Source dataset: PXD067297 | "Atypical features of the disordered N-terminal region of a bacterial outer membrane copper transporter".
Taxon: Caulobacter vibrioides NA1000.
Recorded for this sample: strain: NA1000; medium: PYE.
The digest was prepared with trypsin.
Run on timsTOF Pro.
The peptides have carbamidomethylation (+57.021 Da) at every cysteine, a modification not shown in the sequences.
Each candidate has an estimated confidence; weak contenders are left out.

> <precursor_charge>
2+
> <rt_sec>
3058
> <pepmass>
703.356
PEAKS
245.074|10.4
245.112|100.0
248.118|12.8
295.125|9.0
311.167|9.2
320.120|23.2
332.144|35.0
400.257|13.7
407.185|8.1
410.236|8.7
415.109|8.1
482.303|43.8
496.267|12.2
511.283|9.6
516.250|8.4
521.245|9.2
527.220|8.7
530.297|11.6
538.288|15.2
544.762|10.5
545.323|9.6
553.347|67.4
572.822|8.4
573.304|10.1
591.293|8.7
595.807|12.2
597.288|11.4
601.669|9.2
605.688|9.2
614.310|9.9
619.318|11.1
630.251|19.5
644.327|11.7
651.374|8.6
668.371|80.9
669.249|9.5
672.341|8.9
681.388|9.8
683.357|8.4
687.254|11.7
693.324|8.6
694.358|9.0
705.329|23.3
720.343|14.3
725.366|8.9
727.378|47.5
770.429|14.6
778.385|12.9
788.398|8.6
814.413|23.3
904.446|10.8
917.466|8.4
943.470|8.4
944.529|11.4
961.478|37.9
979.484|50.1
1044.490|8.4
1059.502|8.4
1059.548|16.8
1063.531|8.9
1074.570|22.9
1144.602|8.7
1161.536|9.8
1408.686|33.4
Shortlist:
  FVTPGMSLGALSPE [45%]
  FVTGPMSLGALSPE [10%]
The order of two neighbouring residues is in doubt.
Precursor neutral mass: 1404.697 Da
What each peak is (first sequence): {"y2": 245.112, "y7-H2O": 668.371, "b10": 961.478, "y3": 332.144, "b11": 1074.570, "b7": 720.343, "y9": 904.446, "parent-H2O^2": 694.358, "b10-H2O": 943.470}